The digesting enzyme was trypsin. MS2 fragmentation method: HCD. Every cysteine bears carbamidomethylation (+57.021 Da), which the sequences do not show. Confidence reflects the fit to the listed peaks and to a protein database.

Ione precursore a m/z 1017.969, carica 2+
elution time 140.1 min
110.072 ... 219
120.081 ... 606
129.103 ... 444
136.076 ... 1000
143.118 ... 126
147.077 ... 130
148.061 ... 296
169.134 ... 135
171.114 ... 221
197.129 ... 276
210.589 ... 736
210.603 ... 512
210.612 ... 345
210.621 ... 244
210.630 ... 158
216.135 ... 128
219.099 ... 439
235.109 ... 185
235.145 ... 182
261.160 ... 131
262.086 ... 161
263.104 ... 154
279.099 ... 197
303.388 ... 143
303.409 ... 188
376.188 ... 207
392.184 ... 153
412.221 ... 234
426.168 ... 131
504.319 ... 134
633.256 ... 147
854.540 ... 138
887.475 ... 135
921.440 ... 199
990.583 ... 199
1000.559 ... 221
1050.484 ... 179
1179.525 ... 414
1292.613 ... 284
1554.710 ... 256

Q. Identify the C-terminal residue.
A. Residue: glutamate (E).

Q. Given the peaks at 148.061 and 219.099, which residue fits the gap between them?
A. A gap of 71.038 fits alanine (A), residue mass 71.037.

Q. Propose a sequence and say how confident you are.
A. SKTTETCIEELFDYVAE
Confidence: almost certain

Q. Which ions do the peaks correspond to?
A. 136.076 = Y immonium, 120.081 = F immonium, 219.099 = y2, 1179.525 = b10, 148.061 = y1, 1292.613 = b11, 1554.710 = b13, 376.188 = int. LFD, 921.440 = b8, 1050.484 = b9, 426.168 = int. FDY, 216.135 = b2

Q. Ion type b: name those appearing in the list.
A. b2, b8, b9, b10, b11 and b13.

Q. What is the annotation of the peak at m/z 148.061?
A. The ion observed at m/z 148.061 is y1. It represents the last residue (E), charge 1+.

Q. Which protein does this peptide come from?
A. RH21839p (CG41623-RA, D2NUK7), residues 75 to 91 (shared; other genes: 1).